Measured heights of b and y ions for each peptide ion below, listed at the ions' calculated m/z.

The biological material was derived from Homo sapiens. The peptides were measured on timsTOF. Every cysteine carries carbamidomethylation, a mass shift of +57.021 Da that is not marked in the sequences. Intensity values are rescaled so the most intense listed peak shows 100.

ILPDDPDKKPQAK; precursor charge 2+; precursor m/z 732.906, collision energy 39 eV
443.261 <100> [y4]
571.356 <31> [y5]
699.451 <43> [y6]
894.457 <49> [b8]
911.531 <58> [y8]
1022.552 <83> [b9]
1026.558 <72> [y9]
1238.638 <95> [y11]

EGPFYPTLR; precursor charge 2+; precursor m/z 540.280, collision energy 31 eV
389.251 <20> [y3]
431.193 <22> [b4]
486.303 <100> [y4]
594.256 <15> [b5]
649.367 <54> [y5]
796.435 <34> [y6]
893.488 <7> [y7]
950.509 <13> [y8]

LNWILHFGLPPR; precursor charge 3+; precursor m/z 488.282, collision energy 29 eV
272.172 <59> [y2]
369.224 <95> [y3]
414.214 <55> [b3]
482.309 <76> [y4]
539.330 <44> [y5]
686.398 <100> [y6]
823.457 <46> [y7]
936.541 <28> [y8]
981.531 <56> [b8]
1049.625 <30> [y9]

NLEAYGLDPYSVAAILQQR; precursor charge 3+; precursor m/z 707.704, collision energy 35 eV
357.177 <21> [b3]
428.214 <17> [b4]
431.236 <73> [y3]
544.320 <35> [y4]
591.277 <41> [b5]
648.299 <40> [b6]
657.404 <100> [y5]
728.441 <65> [y6]
761.383 <44> [b7]
799.478 <34> [y7]
876.410 <21> [b8]
898.547 <30> [y8]
973.463 <53> [b9]
985.579 <61> [y9]

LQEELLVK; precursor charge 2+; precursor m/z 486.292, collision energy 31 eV
500.235 <81> [b4]
601.392 <100> [y5]
613.319 <96> [b5]
730.435 <54> [y6]
858.493 <69> [y7]

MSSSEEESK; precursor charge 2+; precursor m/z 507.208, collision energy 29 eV
492.230 <37> [y4]
522.186 <21> [b5]
621.273 <100> [y5]
708.305 <33> [y6]
795.337 <79> [y7]
882.369 <51> [y8]

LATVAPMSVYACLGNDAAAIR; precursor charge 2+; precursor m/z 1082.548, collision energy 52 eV
359.240 <100> [y3]
385.245 <53> [b4]
456.282 <58> [b5]
501.314 <52> [y5]
553.334 <30> [b6]
616.341 <6> [y6]
730.384 <19> [y7]
771.407 <40> [b8]
787.406 <30> [y8]
870.475 <6> [b9]
900.490 <41> [y9]
1060.520 <16> [y10]
1131.557 <14> [y11]
1294.621 <28> [y12]
1480.721 <18> [y14]

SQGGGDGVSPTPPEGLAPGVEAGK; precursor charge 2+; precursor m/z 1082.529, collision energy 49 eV
404.214 <41> [y4]
657.357 <75> [y7]
658.279 <100> [b8]
943.412 <70> [b11]
1221.647 <54> [y13]
1419.748 <83> [y15]

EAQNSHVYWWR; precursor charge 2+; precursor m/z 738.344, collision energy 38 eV
361.198 <71> [y2]
443.188 <43> [b4]
547.278 <100> [y3]
667.279 <59> [b6]
710.341 <56> [y4]
766.348 <17> [b7]
809.409 <49> [y5]
929.411 <54> [b8]
946.468 <48> [y6]
1033.500 <17> [y7]
1115.490 <45> [b9]
1147.543 <29> [y8]
1275.602 <9> [y9]

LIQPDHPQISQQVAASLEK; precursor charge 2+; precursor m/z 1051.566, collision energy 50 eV
227.175 <98> [b2]
476.271 <46> [y4]
547.309 <99> [y5]
567.314 <94> [b5]
618.346 <30> [y6]
704.373 <100> [b6]
1042.568 <59> [b9]

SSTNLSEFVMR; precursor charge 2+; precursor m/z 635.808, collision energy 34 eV
306.159 <22> [y2]
390.162 <58> [b4]
503.246 <45> [b5]
552.296 <31> [y4]
681.339 <100> [y5]
768.371 <63> [y6]
881.455 <59> [y7]
995.498 <37> [y8]
1096.546 <14> [y9]

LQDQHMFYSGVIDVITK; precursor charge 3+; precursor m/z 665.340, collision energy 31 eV
248.160 <71> [y2]
344.716 <65> [y6++]
361.245 <45> [y3]
377.171 <77> [b6++]
450.705 <55> [b7++]
460.313 <77> [y4]
532.237 <40> [b8++]
575.340 <100> [y5]
622.294 <60> [b5]
653.798 <83> [b11++]
688.424 <25> [y6]
753.335 <44> [b6]
787.492 <55> [y7]
844.514 <50> [y8]
876.935 <38> [y15++]
900.403 <98> [b7]
931.546 <23> [y9]
1063.467 <33> [b8]
1094.609 <7> [y10]